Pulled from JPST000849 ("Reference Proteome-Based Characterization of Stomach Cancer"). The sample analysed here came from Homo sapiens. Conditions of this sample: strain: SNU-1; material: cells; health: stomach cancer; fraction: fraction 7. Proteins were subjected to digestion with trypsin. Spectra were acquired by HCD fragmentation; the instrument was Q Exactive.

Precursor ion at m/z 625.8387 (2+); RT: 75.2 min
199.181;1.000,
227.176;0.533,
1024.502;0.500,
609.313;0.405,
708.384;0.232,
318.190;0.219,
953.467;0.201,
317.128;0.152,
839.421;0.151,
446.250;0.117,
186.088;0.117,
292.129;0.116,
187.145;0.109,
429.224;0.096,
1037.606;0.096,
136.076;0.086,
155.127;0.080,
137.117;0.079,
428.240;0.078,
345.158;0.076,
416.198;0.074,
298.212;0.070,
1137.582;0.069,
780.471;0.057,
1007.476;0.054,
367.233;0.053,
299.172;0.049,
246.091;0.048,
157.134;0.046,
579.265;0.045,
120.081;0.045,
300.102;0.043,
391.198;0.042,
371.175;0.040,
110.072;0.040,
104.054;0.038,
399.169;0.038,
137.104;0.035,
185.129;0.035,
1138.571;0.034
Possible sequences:
1. LLANMVYQYK[+8.0142] [99%]
Formula: C52[13C]6H91N11[15N]2O15S; Calculated monoisotopic mass: 1249.6620 Da; Share of listed intensity explained: 88%; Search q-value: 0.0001; Source protein: Proteasome subunit beta type-5 (PSMB5, P28074); Organism: Homo sapiens; Precursor neutral mass: 1249.663 Da
Annotation: 199.181 (a2), 227.176 (b2), 1024.502 (y8), 609.313 (y4), 708.384 (y5), 318.190 (y2), 953.467 (y7), 317.128 (internal-ANM), 839.421 (y6), 446.250 (y3), 186.088 (internal-AN), 292.129 (internal-YQ), 429.224 (y3-NH3), 136.076 (imm(Y)), 155.127 (y1), 137.117 (y1-H2O), 428.240 (y3-H2O), 345.158 (internal-NMV), 416.198 (internal-ANMV), 298.212 (b3), 1137.582 (y9), 1007.476 (y8-NH3), 299.172 (internal-LAN), 246.091 (internal-NM), 157.134 (internal-LA-CO), 391.198 (internal-VYQ), 104.054 (imm(M)), 185.129 (internal-LA)